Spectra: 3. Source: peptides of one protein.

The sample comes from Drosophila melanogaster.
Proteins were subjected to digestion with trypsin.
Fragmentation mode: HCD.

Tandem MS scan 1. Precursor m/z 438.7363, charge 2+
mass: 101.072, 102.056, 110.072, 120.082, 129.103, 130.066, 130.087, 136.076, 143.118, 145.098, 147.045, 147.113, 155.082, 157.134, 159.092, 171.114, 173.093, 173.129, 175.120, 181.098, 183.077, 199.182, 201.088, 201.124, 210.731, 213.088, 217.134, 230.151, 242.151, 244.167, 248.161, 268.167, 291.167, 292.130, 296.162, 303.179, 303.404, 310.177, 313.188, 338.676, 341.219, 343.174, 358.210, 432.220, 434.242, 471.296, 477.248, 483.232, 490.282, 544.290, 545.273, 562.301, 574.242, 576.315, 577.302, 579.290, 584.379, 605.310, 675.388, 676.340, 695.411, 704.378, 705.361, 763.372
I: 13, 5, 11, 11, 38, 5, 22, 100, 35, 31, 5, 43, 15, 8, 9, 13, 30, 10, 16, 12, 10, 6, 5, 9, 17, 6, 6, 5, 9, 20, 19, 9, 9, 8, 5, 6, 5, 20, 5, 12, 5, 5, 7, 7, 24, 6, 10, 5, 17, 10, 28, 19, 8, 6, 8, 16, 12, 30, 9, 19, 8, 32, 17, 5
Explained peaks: 175.120 -> y1 +R; 490.282 -> y4 +MIA; 605.310 -> y5 +D; 704.378 -> y6 +V; 173.093 -> b2 +TA; 155.082 -> b2-H2O; 145.098 -> a2; 244.167 -> a3
Putative peptide: TAVDMIAR
Confidence: very likely, 85%
Alternative assignments: another sequence or form (long shot, 15%)
Probably co-isolated: LSPFEQR (2+, m/z 438.73): 201.124 -> b2; 303.179 -> y2; 432.220 -> y3; 579.290 -> y4; 676.340 -> y5; 763.372 -> y6

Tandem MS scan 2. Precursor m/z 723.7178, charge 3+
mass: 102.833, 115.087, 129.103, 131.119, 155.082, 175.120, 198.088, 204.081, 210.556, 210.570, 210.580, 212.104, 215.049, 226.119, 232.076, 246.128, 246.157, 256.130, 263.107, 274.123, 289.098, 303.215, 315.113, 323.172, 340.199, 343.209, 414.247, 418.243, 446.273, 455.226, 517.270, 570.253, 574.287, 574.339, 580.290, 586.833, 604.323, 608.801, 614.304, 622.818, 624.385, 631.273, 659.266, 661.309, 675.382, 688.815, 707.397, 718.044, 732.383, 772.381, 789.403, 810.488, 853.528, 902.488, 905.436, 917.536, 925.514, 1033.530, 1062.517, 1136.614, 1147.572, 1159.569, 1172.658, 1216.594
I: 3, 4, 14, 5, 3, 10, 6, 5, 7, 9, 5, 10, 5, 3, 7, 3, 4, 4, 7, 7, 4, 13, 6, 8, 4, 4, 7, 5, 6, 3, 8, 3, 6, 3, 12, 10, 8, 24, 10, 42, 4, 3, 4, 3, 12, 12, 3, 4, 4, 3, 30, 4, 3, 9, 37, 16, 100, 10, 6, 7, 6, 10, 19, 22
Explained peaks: 175.120 -> y1 +R; 246.157 -> y2 +A; 446.273 -> y4 +SL; 675.382 -> y6 +TQ; 905.436 -> y8 +DD; 1033.530 -> y9 +K; 517.270 -> y9²⁺; 1147.572 -> y10 +N; 574.287 -> y10²⁺; 622.818 -> y11²⁺ +P; 414.247 -> b4; 624.385 -> b6 +PL; 810.488 -> b8 +VS; 925.514 -> b9 +D; 1136.614 -> b11 +PN; 614.304 -> y11-NH3²⁺; 789.403 -> b15-H2O²⁺; 718.044 -> prec-NH3³⁺; 212.104 -> int. PN; 340.199 -> int. PNK; 455.226 -> int. DPNK; 570.253 -> int. PNKDD
Putative peptide: SGIRPLVSDPNKDDTQSLAR
Confidence: near certain, 99%
Alternative assignments: none in contention

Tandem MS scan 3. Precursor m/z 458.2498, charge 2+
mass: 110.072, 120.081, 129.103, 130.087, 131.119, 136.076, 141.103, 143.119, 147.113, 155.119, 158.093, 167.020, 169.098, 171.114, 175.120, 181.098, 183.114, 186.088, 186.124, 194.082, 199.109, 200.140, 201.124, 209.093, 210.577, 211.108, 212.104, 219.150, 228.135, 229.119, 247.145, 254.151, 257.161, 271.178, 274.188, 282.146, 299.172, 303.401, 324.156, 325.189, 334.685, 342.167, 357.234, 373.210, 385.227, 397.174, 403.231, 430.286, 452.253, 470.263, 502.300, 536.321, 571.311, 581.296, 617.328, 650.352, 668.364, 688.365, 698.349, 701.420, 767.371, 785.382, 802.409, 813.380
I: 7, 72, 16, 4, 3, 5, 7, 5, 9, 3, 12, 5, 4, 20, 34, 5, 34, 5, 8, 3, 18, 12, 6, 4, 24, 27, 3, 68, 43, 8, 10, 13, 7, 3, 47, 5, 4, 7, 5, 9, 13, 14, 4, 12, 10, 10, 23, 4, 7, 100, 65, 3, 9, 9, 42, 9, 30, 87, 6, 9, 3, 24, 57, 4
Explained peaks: 175.120 -> y1 +R; 274.188 -> y2 +V; 403.231 -> y3 +E; 502.300 -> y4 +V; 617.328 -> y5 +D; 688.365 -> y6 +A; 802.409 -> y7 +N; 228.135 -> b2 +LN; 299.172 -> b3 +A; 158.093 -> y1-NH3; 257.161 -> y2-NH3; 785.382 -> y7-NH3; 211.108 -> b2-NH3; 282.146 -> b3-NH3; 397.174 -> b4-NH3; 200.140 -> a2; 271.178 -> a3; 186.088 -> int. NA; 201.124 -> int. VE-CO; 229.119 -> int. VE
Putative peptide: LNADVEVR
Confidence: near certain, 99%
Alternative assignments: none in contention

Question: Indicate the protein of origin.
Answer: Glycerol-3-phosphate dehydrogenase (Gpo1, Q7K569).

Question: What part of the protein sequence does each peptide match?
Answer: LNADVEVR (376-383), SGIRPLVSDPNKDDTQSLAR (392-411), TAVDMIAR (542-549).

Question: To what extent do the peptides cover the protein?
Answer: In residues: 36 of 724, or 5%.